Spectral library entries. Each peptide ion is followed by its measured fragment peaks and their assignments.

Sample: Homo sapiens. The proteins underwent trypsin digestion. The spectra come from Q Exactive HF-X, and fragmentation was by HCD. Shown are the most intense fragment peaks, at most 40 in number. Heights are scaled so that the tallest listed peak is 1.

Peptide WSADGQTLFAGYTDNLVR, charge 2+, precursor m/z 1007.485
147.112 | 0.074; 159.091 | 0.374 <W immonium>; 170.059 | 0.073; 175.118 | 0.326 <y1>; 186.087 | 0.069 <GQ internal>; 197.128 | 0.072;
274.115 | 0.137 <b2>; 274.185 | 0.096 <y2>; 283.174 | 0.101; 327.142 | 0.136 <b3-H2O>; 384.147 | 0.088; 402.158 | 0.116 <DGQT internal>;
443.153 | 0.110; 459.178 | 0.079; 460.177 | 0.141 <b4>; 501.313 | 0.316 <y4>; 539.323 | 0.141; 616.335 | 0.104 <y5>;
628.233 | 0.068 <b6-NH3>; 645.259 | 0.091 <b6>; 702.382 | 0.114; 717.391 | 0.184 <y6>; 822.454 | 0.099; 841.370 | 0.092 <b8-H2O>;
880.451 | 0.145 <y7>; 937.470 | 0.676 <y8>; 966.459 | 0.075; 998.471 | 0.071 <precursor-H2O^2+>; 999.471 | 0.092; 1009.510 | 0.411;
1138.529 | 0.085 <y10-NH3>; 1155.576 | 1.000 <y10>; 1157.564 | 0.141; 1268.654 | 0.481 <y11>; 1369.705 | 0.495 <y12>; 1371.676 | 0.121;
1497.737 | 0.078 <y13>; 1554.765 | 0.161 <y14>; 1555.749 | 0.132; 1669.773 | 0.093
Probability: 0.99

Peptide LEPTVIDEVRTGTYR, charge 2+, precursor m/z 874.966
129.102 | 0.152; 136.076 | 0.101 <Y immonium>; 147.112 | 0.058; 171.112 | 0.055 <PT-CO internal>; 175.118 | 0.235 <y1>; 181.097 | 0.051 <PT-H2O internal>;
199.107 | 0.088 <PT internal>; 201.123 | 0.040 <TV internal>; 213.158 | 0.038 <VI internal>; 215.139 | 0.112 <a2>; 218.786 | 0.039; 218.813 | 0.069;
243.133 | 0.093 <b2>; 249.158 | 0.038; 277.154 | 0.037; 280.165 | 0.066 <PTV-H2O internal>; 298.175 | 0.082 <PTV internal>; 426.737 | 0.050 <y7^2+>;
491.259 | 0.394 <y8^2+>; 496.249 | 0.040 <y4>; 526.287 | 0.058 <PTVID internal>; 597.301 | 0.063 <y5>; 736.370 | 0.059 <y6-NH3>; 744.884 | 0.041 <y13-H2O^2+>;
745.387 | 0.164 <y13-NH3^2+>; 753.897 | 1.000 <y13^2+>; 818.417 | 0.062 <y14^2+>; 835.442 | 0.040 <y7-NH3>; 852.462 | 0.073 <y7>; 852.945 | 0.153;
865.956 | 0.142 <precursor-H2O^2+>; 866.453 | 0.176 <precursor-NH3^2+>; 932.972 | 0.036; 981.500 | 0.069 <y8>; 1079.500 | 0.088 <y9-NH3>; 1192.589 | 0.087 <y10-NH3>;
1199.620 | 0.048; 1489.751 | 0.047 <y13-NH3>; 1574.793 | 0.039 <b14>; 1774.148 | 0.047
Probability: 0.99